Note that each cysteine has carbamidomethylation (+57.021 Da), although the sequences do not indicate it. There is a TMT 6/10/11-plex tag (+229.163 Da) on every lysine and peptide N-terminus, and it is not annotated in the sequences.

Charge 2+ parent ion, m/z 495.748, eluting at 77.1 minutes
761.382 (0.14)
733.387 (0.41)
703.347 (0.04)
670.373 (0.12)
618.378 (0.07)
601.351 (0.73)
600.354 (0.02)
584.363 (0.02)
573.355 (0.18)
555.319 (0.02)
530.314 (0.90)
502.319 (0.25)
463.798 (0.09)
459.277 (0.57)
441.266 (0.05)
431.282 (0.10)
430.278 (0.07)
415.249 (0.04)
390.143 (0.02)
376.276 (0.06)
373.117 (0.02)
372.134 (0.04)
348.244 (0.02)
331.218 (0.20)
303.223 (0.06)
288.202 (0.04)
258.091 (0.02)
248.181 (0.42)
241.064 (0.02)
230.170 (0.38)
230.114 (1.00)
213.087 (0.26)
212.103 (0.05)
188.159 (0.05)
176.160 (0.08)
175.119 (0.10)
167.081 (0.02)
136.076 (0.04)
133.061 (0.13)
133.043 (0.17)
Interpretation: TQAACPN
Confidence: 0.99
Modifications: only the fixed ones
Theoretical neutral mass: 989.4803 Da
Matched intensity: 81%
Bond coverage: 6 of 6
Source protein: Mucin-5AC (MUC5AC, P98088)
Location: 602-608
Neutral mass: 989.481 Da
Peptide ends: one end was not made by the enzyme
Order not shown by the fragments: none
Fragment ions: 133.061 y1, 230.114 y2, 390.143 y3, 331.218 b1, 459.277 b2, 530.314 b3, 601.351 b4, 761.382 b5, 212.103 y2-H2O, 213.087 y2-NH3, 372.134 y3-H2O, 373.117 y3-NH3, 441.266 b2-H2O, 303.223 a1, 431.282 a2, 502.319 a3, 573.355 a4, 733.387 a5, 258.091 internal-CP, 133.043 immonium C(cam), 230.170 cleaved tag

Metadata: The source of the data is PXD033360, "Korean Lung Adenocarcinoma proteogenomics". This sample is of Homo sapiens origin. Experimental condition: material: lung tissue; clinical group: never-smoker lung adenocarcinoma without EGFR or ALK alteration; extract: tryptic peptides, high-pH reversed-phase fraction, global proteome; fraction: 20. The digest was prepared with trypsin. MS instrument: Q Exactive | fragmentation: HCD.